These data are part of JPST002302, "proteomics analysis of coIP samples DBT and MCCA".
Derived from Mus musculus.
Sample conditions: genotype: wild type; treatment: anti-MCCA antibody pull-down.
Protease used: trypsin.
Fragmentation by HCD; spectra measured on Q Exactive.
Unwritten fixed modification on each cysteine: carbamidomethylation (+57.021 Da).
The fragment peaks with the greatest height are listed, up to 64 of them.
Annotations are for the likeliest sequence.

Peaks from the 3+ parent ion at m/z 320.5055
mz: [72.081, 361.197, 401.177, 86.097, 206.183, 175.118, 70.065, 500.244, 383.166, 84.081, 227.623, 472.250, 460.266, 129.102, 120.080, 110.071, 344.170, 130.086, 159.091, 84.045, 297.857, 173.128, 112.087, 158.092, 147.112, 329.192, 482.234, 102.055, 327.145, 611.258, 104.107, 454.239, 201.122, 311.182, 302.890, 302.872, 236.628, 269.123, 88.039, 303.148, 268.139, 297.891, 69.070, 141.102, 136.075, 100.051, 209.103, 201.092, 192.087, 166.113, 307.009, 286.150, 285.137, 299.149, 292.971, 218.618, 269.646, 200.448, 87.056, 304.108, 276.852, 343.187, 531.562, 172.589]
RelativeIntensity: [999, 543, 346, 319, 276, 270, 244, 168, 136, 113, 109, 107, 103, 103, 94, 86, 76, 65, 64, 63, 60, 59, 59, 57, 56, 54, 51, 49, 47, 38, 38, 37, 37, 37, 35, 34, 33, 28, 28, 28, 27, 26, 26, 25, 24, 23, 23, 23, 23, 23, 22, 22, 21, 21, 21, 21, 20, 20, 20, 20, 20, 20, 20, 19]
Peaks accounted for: 175.12 y_1 +R, 361.20 y_2 +W, 460.27 y_3 +V, 286.15 b_2 +ER, 401.18 b_3 +D, 201.09 b_3²⁺, 500.24 b_4 +V, 158.09 y_1-NH3, 343.19 y_2-H2O, 344.17 y_2-NH3, 172.59 y_2-NH3²⁺, 268.14 b_2-H2O, 269.12 b_2-NH3, 383.17 b_3-H2O, 192.09 b_3-H2O²⁺, 482.23 b_4-H2O, 102.06 a_1, 472.25 a_4, 72.08 imm V, 84.05 imm E-H2O, 88.04 imm D, 112.09 imm R-NH3, 159.09 imm W
Peptide candidates:
1. ERDVVWR (0.98)
Molecular formula: C42H66N14O12 | Precursor error: -3.9 ppm | Backbone bonds with an ion: 5 of 6 | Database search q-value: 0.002 | Protein: Titin (Ttn, A2ASS6) | Position in protein: 13028-13034 | Neutral mass: 958.495 Da | Stretches of unproven order: E1-R2